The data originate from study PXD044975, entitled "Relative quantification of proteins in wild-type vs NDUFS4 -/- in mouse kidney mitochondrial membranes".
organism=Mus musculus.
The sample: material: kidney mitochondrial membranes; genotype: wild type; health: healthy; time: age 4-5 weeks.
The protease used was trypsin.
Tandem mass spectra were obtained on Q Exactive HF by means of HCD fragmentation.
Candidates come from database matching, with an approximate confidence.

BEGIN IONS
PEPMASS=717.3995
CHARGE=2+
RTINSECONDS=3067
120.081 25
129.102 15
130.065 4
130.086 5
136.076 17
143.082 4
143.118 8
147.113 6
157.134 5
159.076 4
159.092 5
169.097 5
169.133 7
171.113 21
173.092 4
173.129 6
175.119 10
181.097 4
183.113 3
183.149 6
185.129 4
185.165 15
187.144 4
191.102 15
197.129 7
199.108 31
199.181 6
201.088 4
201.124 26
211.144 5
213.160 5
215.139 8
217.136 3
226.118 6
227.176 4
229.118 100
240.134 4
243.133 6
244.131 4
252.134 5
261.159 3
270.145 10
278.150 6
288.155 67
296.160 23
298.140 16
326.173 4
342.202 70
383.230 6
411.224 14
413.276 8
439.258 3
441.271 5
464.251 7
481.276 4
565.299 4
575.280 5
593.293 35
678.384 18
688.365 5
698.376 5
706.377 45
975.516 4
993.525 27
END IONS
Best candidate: VELVPPTPAEIPTA
Certainty: strong, 85%
PTMs: none | Calculated mass: 1432.7813 Da | Error: +2.2 ppm | Explained intensity: 70% | Cleavages seen: 6 of 13 | From protein: ATP synthase F(0) complex subunit g, mitochondrial (Atp5mg, Q9CPQ8) | Precursor neutral mass: 1432.784 Da | Peptide ends: one end was not made by the enzyme
Marked peaks: [(229.118, "b2"), (342.202, "b3"), (288.155, "y3"), (593.293, "PPTPAE internal"), (199.108, "PT internal"), (993.525, "y10"), (201.124, "a2"), (296.160, "PPT internal"), (171.113, "PT-28 internal"), (298.140, "PAE internal"), (191.102, "y2"), (185.165, "LV-28 internal"), (411.224, "PAEI internal"), (270.145, "y3-18"), (215.139, "EL-28 internal"), (413.276, "a4"), (169.133, "VP-28 internal"), (464.251, "PPTPA internal"), (197.129, "VP internal"), (243.133, "EL internal"), (383.230, "y4-18"), (278.150, "PPT-18 internal"), (183.149, "IP-28 internal"), (213.160, "LV internal"), (211.144, "IP internal"), (441.271, "b4"), (698.376, "y7"), (169.097, "PA internal"), (201.088, "AE internal"), (181.097, "PT-18 internal"), (173.092, "y2-18"), (975.516, "y10-18"), (439.258, "ELVP internal")]